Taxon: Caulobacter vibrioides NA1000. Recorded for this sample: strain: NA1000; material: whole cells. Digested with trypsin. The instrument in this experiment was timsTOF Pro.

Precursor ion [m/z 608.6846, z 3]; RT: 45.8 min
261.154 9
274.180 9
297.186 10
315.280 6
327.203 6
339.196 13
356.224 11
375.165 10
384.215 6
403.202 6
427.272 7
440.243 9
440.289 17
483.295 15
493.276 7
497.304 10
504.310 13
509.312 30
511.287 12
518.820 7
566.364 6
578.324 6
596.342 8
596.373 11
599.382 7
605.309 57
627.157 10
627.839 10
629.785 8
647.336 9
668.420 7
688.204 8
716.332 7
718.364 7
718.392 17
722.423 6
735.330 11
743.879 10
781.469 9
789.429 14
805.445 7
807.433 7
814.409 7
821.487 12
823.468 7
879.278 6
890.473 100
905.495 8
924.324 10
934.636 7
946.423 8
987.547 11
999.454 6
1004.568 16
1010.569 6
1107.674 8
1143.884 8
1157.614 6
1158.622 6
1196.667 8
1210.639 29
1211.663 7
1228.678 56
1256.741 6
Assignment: IVAGVGVPQLTAIMEAVR [0.90]
Mods: none
Precursor mass error: -1.1 ppm
Bond coverage: 8 of 17
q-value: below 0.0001
Protein's organism: Caulobacter vibrioides
Labelled peaks: 327.20 -> internal VAGV, 440.29 -> b5+, 493.28 -> y9-H2O++, 497.30 -> b6+, 511.29 -> internal PQLTA, 596.37 -> b7+, 605.31 -> y5+, 718.39 -> y6+, 789.43 -> y7+, 821.49 -> b9+, 890.47 -> y8+, 1210.64 -> y11-H2O+, 1211.66 -> y11-NH3+, 1228.68 -> y11+